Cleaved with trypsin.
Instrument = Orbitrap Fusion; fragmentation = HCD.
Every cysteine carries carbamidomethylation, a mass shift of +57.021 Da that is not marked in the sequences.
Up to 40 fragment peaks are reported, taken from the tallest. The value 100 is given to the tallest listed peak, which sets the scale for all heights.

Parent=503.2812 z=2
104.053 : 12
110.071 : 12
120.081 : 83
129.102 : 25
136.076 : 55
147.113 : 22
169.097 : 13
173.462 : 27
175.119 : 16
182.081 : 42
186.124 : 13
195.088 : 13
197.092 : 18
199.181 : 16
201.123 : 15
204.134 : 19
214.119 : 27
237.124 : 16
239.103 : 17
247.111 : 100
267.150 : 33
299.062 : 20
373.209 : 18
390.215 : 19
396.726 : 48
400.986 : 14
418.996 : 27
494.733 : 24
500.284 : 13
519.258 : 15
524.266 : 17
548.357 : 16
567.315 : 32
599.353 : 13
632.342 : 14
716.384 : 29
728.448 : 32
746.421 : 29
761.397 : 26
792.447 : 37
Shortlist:
- VNPM[+15.9949]FILR (0.90)
Mods: oxidation on M4; Elemental formula: C46H76N12O11S; Calculated mass: 1004.5477 Da; Matched intensity: 29%; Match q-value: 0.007; Residues the ladder does not order: V1-N2, P3-M4, F5-L7
Fragment matches:
104.053 : 12 (imm(M))
110.071 : 12 (?)
120.081 : 83 (imm(F))
129.102 : 25 (?)
136.076 : 55 (?)
147.113 : 22 (?)
169.097 : 13 (?)
173.462 : 27 (?)
175.119 : 16 (y1)
182.081 : 42 (?)
186.124 : 13 (a2)
195.088 : 13 (?)
197.092 : 18 (b2-NH3)
199.181 : 16 (?)
201.123 : 15 (?)
204.134 : 19 (?)
214.119 : 27 (b2)
237.124 : 16 (?)
239.103 : 17 (?)
247.111 : 100 (?)
267.150 : 33 (?)
299.062 : 20 (?)
373.209 : 18 (?)
390.215 : 19 (?)
396.726 : 48 (y6++)
400.986 : 14 (?)
418.996 : 27 (?)
494.733 : 24 (?)
500.284 : 13 (?)
519.258 : 15 (?)
524.266 : 17 (?)
548.357 : 16 (y4)
567.315 : 32 (?)
599.353 : 13 (?)
632.342 : 14 (?)
716.384 : 29 (?)
728.448 : 32 (y6-CH4SO)
746.421 : 29 (?)
761.397 : 26 (?)
792.447 : 37 (y6)